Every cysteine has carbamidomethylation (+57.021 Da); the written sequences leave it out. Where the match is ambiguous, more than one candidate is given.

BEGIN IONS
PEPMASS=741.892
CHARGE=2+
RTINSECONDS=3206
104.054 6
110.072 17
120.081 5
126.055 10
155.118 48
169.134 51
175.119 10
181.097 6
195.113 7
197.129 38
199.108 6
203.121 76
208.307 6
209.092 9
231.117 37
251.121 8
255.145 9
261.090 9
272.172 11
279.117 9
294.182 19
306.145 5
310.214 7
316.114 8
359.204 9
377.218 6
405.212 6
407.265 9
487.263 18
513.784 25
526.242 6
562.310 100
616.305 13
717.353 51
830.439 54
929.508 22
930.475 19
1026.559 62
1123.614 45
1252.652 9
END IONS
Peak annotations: 562.310 = y10^2, 203.121 = a2, 1026.559 = y9, 830.439 = y7, 169.134 = int. PV-CO, 717.353 = y6, 1123.614 = y10, 197.129 = int. PV, 231.117 = b2, 513.784 = y9^2, 929.508 = y8, 294.182 = int. PPV, 487.263 = y4, 616.305 = y5, 272.172 = y2, 175.119 = y1, 407.265 = int. PPVI, 261.090 = int. ME, 255.145 = y2-NH3, 1252.652 = y11, 359.204 = y3, 195.113 = int. PP, 310.214 = int. PVI, 104.054 = imm. M
Plausible peptides:
  VMEPPVITEQSPR, 0.99
Calculated monoisotopic mass: 1481.7548 Da
Share of listed intensity explained: 80%
Bond coverage: 11 of 12
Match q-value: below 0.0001
Source protein: L1 cell adhesion molecule (L1CAM, A0ABI7VRW1)
Protein positions: 270-282
Taxon: Felis catus
Order not shown by the fragments: V1-M2

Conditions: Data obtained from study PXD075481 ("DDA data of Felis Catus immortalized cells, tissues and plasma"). Sampled organism(s): Felis catus. Digestion enzyme: trypsin. Fragmentation: HCD; instrument: Q Exactive HF.